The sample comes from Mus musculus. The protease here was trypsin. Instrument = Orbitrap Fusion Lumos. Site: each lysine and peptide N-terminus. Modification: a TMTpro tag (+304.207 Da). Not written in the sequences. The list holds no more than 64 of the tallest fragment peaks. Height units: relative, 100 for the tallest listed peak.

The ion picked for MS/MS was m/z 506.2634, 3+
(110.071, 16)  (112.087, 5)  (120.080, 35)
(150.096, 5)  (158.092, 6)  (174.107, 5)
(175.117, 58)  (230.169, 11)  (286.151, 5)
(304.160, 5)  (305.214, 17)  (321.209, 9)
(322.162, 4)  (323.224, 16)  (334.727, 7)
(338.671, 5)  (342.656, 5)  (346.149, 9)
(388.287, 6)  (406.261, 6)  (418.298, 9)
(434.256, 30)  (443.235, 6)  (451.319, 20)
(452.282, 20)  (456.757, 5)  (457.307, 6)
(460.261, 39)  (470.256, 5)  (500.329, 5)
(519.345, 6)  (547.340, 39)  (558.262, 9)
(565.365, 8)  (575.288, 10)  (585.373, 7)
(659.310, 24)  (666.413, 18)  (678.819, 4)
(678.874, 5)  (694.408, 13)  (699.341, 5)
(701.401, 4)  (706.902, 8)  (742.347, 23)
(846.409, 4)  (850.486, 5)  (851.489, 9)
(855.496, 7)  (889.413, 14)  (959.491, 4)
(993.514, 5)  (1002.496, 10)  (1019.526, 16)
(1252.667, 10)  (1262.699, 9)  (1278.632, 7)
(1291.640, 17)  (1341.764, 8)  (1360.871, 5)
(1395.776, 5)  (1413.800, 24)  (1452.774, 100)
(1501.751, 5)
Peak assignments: 175.117 is y1, 304.160 is y2, 460.261 is y3, 575.288 is y4, 338.671 is y5(2+), 434.256 is b1, 547.340 is b2, 694.408 is b3, 158.092 is y1-NH3, 286.151 is y2-H2O, 443.235 is y3-NH3, 558.262 is y4-NH3, 659.310 is y5-NH3, 1019.526 is y8-CH4SO, 993.514 is b6-CH4SO, 406.261 is a1, 519.345 is a2, 666.413 is a3, 112.087 is R-NH3 immonium, 120.080 is F immonium, 305.214 is intact tag
Rank 1: ELFM(+15.99)TDRER
Estimated probability: 99%
Alternative assignments: -
Modifications: oxidation on M4
Chemical formula: C58[13C]7H106N16[15N]2O21S
Theoretical neutral mass: 1515.7676 Da
Precursor mass error: +0.5 ppm
Matched intensity: 43%
Bonds covered: 8 of 8
From protein: Harmonin (Ush1c, Q9ES64)
Location: 295-303
Neutral mass: 1515.768 Da